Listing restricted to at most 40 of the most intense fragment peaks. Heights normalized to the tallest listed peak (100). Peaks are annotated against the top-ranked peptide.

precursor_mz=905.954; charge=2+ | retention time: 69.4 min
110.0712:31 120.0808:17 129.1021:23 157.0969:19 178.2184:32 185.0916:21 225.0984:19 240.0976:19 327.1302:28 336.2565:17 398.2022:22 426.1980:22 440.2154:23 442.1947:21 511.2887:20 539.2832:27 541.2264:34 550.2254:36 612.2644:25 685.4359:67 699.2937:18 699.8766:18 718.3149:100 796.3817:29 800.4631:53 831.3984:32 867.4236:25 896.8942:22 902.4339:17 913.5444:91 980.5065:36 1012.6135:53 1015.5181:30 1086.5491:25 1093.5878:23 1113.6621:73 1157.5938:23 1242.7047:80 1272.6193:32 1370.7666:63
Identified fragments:
550.2254  y5
718.3149  y7 +PA
831.3984  y8 +L
902.4339  y9 +A
1015.5181  y10 +L
1086.5491  y11 +A
1157.5938  y12 +A
1272.6193  y13 +D
440.2154  b4
539.2832  b5 +V
796.3817  b8 +DAA
980.5065  b10 +LA
1093.5878  b11 +L
699.8766  b14 2+ +PAH
511.2887  a5
327.1302  int(PDN)
426.1980  int(PDNV)
541.2264  int(PDNVD)
612.2644  int(PDNVDA)
110.0712  imm. H
Likeliest peptide: IPDNVDAALALPAHSYSG [0.99]
PTMs: none | Calculated monoisotopic mass: 1809.8897 Da | Intensity explained: 45% | Bonds covered: 10 of 17 | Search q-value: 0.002 | Protein match: Vitronectin (VTN, P04004) | Protein positions: 250-267 | Species: Homo sapiens | Order not fixed by the main ion series: I1-N4, P12-A13, S15-G18

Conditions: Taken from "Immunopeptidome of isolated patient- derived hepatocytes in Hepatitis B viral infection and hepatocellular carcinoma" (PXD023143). The sample comes from Homo sapiens. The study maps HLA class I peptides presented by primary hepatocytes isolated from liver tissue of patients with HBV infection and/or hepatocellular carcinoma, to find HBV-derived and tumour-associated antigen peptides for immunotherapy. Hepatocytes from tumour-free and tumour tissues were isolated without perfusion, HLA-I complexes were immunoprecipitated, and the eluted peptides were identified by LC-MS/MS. Sample conditions: extract: HLA-I bound peptides (immunoprecipitation). The spectra come from peptides that were not subjected to protease digestion. MS2 spectra: HCD, acquired on Orbitrap Fusion Lumos.